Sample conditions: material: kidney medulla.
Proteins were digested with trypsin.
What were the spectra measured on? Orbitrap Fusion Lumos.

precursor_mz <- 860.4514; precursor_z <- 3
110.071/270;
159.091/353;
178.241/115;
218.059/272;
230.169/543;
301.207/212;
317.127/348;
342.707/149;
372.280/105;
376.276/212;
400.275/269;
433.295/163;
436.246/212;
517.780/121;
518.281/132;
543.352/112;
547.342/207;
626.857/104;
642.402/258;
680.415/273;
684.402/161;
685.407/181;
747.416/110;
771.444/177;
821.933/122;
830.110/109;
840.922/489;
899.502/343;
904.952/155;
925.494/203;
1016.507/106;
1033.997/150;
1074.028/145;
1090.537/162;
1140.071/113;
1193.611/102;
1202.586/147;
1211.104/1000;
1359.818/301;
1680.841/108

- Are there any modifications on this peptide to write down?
  Yes, it has a TMT 6/10/11-plex tag on the N-terminus, carbamidomethylation on C10, carbamidomethylation on C14 and a TMT 6/10/11-plex tag on K18.

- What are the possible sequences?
  #1 [TMT6plex]-AVIEEQPALC[Carbamidomethyl]EVFC[Carbamidomethyl]RDGK[TMT6plex] (0.99)

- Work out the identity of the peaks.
  230.169,tag ion
301.207,b(1)
372.280,a(2)
376.276,y(1)
400.275,b(2)
433.295,y(2)
642.402,b(4)
771.444,b(5)
840.922,y(12)++
899.502,b(6)
904.952,y(13)++
1016.507,b(15)++
1033.997,y(15)++
1074.028,b(16)++
1090.537,y(16)++
1140.071,y(17)++
1680.841,y(12)

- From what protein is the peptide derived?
  Glutathione hydrolase (GGT1, A0ABI7Z0N0), residues 182 to 199.

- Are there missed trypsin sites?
  Number missed: 1, directly after R15.

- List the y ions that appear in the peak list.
  y1, y2, y12, y13, y15, y16 and y17.

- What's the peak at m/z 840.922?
  m/z 840.922 is labelled y(12)++, which refers to the last 12 residues (PALCEVFCRDGK), charge 2+.